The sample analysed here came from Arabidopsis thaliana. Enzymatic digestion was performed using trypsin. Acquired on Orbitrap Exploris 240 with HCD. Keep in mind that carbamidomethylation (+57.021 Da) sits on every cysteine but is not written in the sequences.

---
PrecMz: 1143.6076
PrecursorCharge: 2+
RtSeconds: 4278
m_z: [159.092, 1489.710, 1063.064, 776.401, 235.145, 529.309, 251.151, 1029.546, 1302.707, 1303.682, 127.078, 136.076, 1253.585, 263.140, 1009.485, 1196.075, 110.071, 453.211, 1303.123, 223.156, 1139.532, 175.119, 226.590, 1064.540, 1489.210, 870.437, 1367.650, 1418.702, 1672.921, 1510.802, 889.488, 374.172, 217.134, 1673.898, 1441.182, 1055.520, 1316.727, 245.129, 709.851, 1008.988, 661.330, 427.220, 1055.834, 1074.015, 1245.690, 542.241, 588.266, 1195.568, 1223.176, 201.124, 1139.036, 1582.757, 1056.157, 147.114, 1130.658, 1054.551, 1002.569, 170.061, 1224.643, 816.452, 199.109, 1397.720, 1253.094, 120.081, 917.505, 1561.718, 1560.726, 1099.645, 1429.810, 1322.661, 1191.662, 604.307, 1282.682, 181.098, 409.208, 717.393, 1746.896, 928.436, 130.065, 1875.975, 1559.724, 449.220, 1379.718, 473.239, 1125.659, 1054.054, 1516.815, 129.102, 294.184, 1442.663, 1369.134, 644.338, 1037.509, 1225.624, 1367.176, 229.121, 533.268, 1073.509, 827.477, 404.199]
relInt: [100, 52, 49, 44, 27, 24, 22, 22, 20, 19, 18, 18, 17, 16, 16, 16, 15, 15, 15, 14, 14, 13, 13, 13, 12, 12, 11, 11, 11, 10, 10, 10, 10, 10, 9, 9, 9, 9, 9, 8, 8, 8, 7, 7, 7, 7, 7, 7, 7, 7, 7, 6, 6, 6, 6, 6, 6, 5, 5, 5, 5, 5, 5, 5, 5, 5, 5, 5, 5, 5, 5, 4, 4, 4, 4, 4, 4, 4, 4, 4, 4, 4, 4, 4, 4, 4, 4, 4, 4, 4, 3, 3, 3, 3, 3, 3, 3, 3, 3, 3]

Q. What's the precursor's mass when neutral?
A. 2285.201 Da, the result of (m/z minus 1.00728) times 2.

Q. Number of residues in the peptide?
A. Number of residues: 21.

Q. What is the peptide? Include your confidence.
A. DLPTLDDSLADKLLPGCTTLK (prob. 0.99)

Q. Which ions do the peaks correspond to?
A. [(129.102, "y1-18"), (147.114, "y1"), (201.124, "a2"), (229.121, "b2"), (409.208, "b4-18"), (427.220, "b4"), (604.307, "y5-18"), (661.330, "y6-18"), (776.401, "y7"), (889.488, "y8"), (1002.569, "y9"), (1029.546, "y19^2"), (1130.658, "y10"), (1245.690, "y11"), (1316.727, "y12"), (1379.718, "b13-18"), (1397.720, "b13"), (1429.810, "y13"), (1510.802, "b14"), (1746.896, "y16")]
Probably mixed in: YVWPFEVDIMEPSREEPPPQEPEDVGPTR [z=3] - y1 175.119, b2 263.140, b3 449.220, y5 529.309, y6 644.338, y8 870.437, y13 1418.702